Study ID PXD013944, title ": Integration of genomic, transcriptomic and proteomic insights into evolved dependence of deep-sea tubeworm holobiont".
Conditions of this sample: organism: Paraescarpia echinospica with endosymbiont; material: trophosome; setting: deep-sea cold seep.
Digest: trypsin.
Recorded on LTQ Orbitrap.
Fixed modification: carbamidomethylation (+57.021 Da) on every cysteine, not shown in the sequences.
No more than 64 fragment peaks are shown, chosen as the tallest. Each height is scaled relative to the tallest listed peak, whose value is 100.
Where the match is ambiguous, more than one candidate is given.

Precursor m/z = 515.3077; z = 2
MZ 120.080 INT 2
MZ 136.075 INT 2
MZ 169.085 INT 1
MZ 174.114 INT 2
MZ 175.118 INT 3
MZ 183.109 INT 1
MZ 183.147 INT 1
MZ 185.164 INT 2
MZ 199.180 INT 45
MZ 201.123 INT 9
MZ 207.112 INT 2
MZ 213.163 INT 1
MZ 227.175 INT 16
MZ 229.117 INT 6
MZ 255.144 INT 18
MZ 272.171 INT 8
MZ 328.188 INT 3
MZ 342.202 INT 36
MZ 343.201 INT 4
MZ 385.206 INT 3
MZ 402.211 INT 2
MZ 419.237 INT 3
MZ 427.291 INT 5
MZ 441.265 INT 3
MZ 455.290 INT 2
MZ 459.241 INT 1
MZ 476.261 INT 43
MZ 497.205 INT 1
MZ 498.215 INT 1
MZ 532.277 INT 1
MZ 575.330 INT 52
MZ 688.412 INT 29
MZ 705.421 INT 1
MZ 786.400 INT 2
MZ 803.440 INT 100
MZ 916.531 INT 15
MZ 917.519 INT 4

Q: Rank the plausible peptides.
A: LLDIVGFPR (99%)

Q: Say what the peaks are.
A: 120.080 -> immonium F, 175.118 -> y1, 199.180 -> a2, 201.123 -> internal-LD-CO, 227.175 -> b2, 229.117 -> internal-LD, 255.144 -> y2-NH3, 272.171 -> y2, 328.188 -> internal-DIV, 342.202 -> b3, 385.206 -> internal-DIVG, 402.211 -> y3-NH3, 419.237 -> y3, 427.291 -> a4, 455.290 -> b4, 476.261 -> y4, 575.330 -> y5, 688.412 -> y6, 803.440 -> y7, 916.531 -> y8

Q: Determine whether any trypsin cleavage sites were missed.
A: Missed sites: 0.

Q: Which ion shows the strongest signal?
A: m/z 803.440 is due to y7, that is, the last 7 residues (DIVGFPR), charge 1+.